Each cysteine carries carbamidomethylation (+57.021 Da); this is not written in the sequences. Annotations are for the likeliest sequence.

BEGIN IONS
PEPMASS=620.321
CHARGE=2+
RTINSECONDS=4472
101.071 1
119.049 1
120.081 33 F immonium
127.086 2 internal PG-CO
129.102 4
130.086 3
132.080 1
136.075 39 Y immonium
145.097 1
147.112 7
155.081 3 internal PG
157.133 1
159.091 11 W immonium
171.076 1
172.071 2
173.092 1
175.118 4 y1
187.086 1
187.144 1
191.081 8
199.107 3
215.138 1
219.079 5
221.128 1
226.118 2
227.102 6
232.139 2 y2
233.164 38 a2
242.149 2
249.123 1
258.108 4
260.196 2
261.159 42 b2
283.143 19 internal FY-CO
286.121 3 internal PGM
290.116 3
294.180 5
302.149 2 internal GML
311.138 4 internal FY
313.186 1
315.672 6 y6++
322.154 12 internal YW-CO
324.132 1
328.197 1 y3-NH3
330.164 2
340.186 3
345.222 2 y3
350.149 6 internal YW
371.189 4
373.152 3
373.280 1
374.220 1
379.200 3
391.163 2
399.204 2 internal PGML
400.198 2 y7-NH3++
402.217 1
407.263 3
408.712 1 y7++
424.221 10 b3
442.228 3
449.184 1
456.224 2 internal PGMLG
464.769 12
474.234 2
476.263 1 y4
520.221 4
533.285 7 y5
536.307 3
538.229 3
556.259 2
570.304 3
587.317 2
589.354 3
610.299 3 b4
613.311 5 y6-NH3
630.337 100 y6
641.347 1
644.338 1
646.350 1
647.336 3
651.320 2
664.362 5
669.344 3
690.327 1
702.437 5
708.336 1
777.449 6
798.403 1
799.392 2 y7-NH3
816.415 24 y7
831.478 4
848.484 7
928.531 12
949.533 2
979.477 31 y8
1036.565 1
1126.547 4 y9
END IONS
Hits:
  LFYWPGMLGR 0.99
PTMs: none
Chemical formula: C61H86N14O12S
Calculated monoisotopic mass: 1238.6270 Da
Share of listed intensity explained: 69%
Backbone bonds with an ion: 9 of 9
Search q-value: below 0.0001
From protein: Uncharacterized protein LOC116307873 (LOC116307873, A0A6P8J279)
Protein positions: 47-56

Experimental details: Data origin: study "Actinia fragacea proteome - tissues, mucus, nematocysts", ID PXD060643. The material is from Actinia fragacea. Experimental condition: material: nematocysts; extract: SDT buffer protein extract, trypsin digest. enzyme=trypsin. MS/MS acquired on Q Exactive HF.